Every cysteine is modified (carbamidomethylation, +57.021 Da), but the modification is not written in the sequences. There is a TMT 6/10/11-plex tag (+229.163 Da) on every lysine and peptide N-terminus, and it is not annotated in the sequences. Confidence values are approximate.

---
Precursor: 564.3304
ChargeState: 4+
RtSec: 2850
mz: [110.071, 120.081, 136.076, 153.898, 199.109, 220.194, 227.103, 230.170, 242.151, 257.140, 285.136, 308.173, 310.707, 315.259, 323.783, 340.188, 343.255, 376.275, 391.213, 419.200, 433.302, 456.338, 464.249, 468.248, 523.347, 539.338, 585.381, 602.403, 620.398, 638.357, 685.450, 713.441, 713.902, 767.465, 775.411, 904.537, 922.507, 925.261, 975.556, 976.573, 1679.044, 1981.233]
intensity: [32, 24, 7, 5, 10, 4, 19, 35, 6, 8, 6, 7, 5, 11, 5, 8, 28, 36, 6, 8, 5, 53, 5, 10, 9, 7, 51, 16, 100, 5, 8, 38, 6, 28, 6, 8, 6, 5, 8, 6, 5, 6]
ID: LLEQPEIQVAHFPFK
Chance of being right: 0.99
Modified residues: only the fixed ones | Calculated monoisotopic mass: 2253.2927 Da | Precursor mass error: -0.1 ppm | Explained intensity: 85% | Source protein: Alpha-2-antiplasmin (SERPINF2, P08697)
Ions assigned:
  110.071 Imm-H
  120.081 Imm-F
  199.109 int. PE-CO
  227.103 int. PE
  230.170 cleaved tag
  242.151 int. IQ
  257.140 int. HF-CO
  285.136 int. HF
  308.173 int. VAH
  310.707 y3++
  315.259 a1
  340.188 int. PEI
  343.255 b1
  376.275 y1
  456.338 b2
  468.248 int. LEQP
  523.347 y2
  585.381 b3
  620.398 y3
  685.450 a4
  713.441 b4
  713.902 y10-H2O++
  767.465 y4
  904.537 y5
  922.507 b6-NH3
  975.556 y6

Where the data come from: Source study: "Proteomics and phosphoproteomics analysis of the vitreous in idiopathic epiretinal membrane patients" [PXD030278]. Sample species: Homo sapiens. The sample: material: vitreous humor. Cleaved with trypsin. Tandem mass spectra were obtained on Orbitrap Exploris 480 by means of HCD fragmentation.